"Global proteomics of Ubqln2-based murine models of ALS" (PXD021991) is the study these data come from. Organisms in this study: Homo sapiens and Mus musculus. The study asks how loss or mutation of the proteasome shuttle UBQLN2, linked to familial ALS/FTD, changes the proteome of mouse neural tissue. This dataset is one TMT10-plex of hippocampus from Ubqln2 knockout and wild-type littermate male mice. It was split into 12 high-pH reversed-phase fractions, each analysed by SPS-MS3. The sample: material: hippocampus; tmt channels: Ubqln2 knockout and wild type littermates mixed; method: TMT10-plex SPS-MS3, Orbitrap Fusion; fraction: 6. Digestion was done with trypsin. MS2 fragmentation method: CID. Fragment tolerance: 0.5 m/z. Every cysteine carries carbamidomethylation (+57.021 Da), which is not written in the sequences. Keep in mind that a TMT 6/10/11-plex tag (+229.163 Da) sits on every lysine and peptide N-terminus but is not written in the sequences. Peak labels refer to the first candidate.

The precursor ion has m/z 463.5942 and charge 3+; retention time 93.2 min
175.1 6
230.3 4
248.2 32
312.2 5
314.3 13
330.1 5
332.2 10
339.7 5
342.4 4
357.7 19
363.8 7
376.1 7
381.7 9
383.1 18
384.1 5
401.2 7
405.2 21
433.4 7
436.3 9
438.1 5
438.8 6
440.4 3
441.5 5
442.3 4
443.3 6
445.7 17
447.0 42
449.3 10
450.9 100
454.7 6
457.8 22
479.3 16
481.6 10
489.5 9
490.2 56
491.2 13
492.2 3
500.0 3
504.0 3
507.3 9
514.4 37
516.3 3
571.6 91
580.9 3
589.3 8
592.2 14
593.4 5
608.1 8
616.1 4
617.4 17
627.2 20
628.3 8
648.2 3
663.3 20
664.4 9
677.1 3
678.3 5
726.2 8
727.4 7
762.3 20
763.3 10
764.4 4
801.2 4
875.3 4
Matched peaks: 175.1 = y1+, 312.2 = y2+, 314.3 = y5++, 363.8 = y6++, 381.7 = b5++, 383.1 = y3+, 384.1 = y3+ isotope, 457.8 = precursor-H2O+++, 592.2 = b3+, 593.4 = b3+ isotope, 608.1 = b9++, 627.2 = y5+, 628.3 = y5+ isotope, 663.3 = b4+, 664.4 = b4+ isotope, 726.2 = y6+, 762.3 = b5+, 763.3 = b5+ isotope
Top candidate: TNFAVLMAHR 99%
Modified residues: only the fixed ones
Formula: C59[13C]4H102N17[15N]O15S
Calculated mass: 1387.7597 Da
Bonds covered: 6 of 9